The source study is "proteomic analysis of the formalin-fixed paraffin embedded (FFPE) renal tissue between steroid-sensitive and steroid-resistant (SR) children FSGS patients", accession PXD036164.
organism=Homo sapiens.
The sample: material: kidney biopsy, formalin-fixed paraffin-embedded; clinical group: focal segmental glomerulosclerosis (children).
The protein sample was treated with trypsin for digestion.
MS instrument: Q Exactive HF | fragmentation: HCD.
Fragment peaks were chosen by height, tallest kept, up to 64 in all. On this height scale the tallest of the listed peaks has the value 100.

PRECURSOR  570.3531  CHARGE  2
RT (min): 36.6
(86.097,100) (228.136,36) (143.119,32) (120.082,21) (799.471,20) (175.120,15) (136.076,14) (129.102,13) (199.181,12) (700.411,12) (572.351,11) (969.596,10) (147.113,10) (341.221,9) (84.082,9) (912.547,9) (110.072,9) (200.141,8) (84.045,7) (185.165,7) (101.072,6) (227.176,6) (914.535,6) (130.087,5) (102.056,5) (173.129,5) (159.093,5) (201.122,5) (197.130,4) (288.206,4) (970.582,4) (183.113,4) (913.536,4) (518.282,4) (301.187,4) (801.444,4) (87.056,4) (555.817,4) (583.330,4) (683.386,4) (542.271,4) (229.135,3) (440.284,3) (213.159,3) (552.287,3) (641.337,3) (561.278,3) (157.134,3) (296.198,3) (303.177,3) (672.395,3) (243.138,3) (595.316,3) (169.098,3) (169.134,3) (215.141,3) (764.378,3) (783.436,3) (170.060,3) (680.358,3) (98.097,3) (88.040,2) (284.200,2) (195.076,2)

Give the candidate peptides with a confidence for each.
[Carbamidomethyl]-LGIVQGIVGAR (0.85); else something unlisted (0.15)

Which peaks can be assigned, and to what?
86.097 (Imm-L/I), 228.136 (b2), 143.119 (a1), 799.471 (y8), 175.120 (y1), 700.411 (y7), 572.351 (y6), 969.596 (y10), 341.221 (b3), 912.547 (y9), 200.141 (a2), 84.045 (Imm-Q-NH3), 185.165 (int(IV-CO)), 101.072 (Imm-Q), 683.386 (y7-NH3), 440.284 (b4), 213.159 (int(IV)), 303.177 (y3)

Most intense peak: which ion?
That peak, m/z 86.097, is Imm-L/I: the immonium ion of leucine or isoleucine.